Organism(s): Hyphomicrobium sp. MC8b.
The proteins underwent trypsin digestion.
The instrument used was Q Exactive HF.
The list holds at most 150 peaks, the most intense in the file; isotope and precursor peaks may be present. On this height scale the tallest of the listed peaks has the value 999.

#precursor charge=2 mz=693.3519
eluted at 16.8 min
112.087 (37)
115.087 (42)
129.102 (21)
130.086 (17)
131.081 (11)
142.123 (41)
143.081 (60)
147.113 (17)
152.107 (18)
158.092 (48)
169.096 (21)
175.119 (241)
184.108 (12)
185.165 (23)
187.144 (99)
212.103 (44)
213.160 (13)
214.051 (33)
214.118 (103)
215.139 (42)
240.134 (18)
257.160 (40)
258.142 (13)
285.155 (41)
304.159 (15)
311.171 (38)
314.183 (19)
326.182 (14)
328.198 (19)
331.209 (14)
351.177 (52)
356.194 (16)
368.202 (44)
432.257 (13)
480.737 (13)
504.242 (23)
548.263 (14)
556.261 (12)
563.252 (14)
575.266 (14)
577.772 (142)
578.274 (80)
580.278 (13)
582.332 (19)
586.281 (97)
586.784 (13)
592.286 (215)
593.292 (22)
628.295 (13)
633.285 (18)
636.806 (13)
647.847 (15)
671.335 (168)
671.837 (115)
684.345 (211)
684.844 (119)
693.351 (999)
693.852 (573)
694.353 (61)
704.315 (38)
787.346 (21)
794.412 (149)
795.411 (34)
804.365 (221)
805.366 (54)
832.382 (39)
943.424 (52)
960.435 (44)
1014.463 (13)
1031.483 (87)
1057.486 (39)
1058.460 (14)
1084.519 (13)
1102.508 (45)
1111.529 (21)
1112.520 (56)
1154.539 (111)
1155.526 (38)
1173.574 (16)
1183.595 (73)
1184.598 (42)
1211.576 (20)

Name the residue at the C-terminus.
R, that is, arginine.

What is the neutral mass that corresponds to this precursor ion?
1384.689 Da, from (m/z − 1.00728) × 2.

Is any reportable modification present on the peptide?
Affirmative: carbamidomethylation on C8.

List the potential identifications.
LTPNRPDC[+57.0215]TGVR
Conf.: 99%

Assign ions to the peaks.
112.09 R-NH3 immonium; 158.09 y1-NH3; 175.12 y1; 184.11 int PN-CO; 187.14 a2; 212.10 int PN; 215.14 b2; 240.13 int TGV-H2O; 257.16 y2-NH3; 258.14 int TGV; 314.18 y3-NH3; 331.21 y3; 368.20 int PNR; 432.26 y4; 480.74 y8²⁺; 575.27 y5-NH3; 577.77 y10-NH3²⁺; 578.27 y10-NH3²⁺ M+1; 580.28 int PNRPD; 582.33 b5; 586.28 y10²⁺; 586.78 y10²⁺ M+1; 592.29 y5; 593.29 y5 M+1; 628.30 y11-NH3²⁺; 636.81 y11²⁺; 684.35 prec-H2O²⁺; 684.84 prec-H2O²⁺ M+1; 693.35 prec²⁺; 693.85 prec²⁺ M+1; 694.35 prec²⁺ M+2; 787.35 y7-NH3; 794.41 b7; 795.41 b7 M+1; 804.37 y7; 805.37 y7 M+1; 943.42 y8-NH3; 1057.49 y9-NH3; 1084.52 a10; 1112.52 b10; 1154.54 y10-NH3; 1211.58 b11

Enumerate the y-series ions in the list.
y1, y3, y4, y5, y7, y8, y10 and y11.

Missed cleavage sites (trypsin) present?
Missed cleavages: none.